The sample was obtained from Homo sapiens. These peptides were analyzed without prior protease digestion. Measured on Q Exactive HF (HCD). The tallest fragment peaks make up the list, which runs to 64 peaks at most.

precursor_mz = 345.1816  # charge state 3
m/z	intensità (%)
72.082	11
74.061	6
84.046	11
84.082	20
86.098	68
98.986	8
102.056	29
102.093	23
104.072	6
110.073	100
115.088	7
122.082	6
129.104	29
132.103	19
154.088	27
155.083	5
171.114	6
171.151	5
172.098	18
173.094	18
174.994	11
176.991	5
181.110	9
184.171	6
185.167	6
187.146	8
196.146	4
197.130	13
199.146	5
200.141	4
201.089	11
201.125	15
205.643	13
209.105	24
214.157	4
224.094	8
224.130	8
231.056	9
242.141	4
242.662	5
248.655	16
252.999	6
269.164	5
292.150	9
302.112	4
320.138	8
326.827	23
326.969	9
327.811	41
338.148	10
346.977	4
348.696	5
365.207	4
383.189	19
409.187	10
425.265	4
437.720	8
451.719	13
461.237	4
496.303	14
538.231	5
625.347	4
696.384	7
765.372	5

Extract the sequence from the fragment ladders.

The precursor ion at m/z 345.1816 carries charge 3+, so its neutral mass is 1032.523 Da.

y ions read from the C-terminal end; the starting point is water plus a proton (19.018):
y1 132.103: +113.085 = L/I
y2 269.164: +137.061 = H
y3 425.265: +156.101 = R
y4 496.303: +71.038 = A
y5 625.347: +129.044 = E
y6 696.384: +71.037 = A
Delta mass, final y ion to intact peptide (MH+): 337.15 = an unread stretch

b series, read from the N-terminus, starting from a proton (1.007):
b2 209.105: +208.098 = maybe A + H; order not shown
b3 338.148: +129.043 = E
b4 409.187: +71.039 = A
b5 538.231: +129.044 = E
b7 765.372: +227.141 = maybe A + R, or L/I + N, or Q + V; order not shown
MH+ minus water minus the last b ion: 250.15 = maybe H + L/I; order not shown

Putting the steps together: (208.098 Da)EAEARHL. This is not a full sequence. Leu and Ile weigh the same, so both are written L.

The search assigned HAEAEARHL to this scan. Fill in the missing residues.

HA weighs 208.096, for the gap of 208.098.
Calculated mass 1032.510 Da; observed 1032.523 Da.

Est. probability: 0.99
What each peak is: imm. H 110.07, imm. L/I 86.10, imm. E 102.06, b2 209.11, b7++ 383.19, y1 132.10, int(AE-CO) 173.09, y4++ 248.66, y4 496.30, b8++ 451.72, imm. E-H2O 84.05, int(AE) 201.09, b4 409.19, b3 338.15, a2 181.11, b3-H2O 320.14, y6 696.38, b7 765.37, y2 269.16, b5 538.23, y6++ 348.70, int(ARH) 365.21, y5 625.35, y3 425.27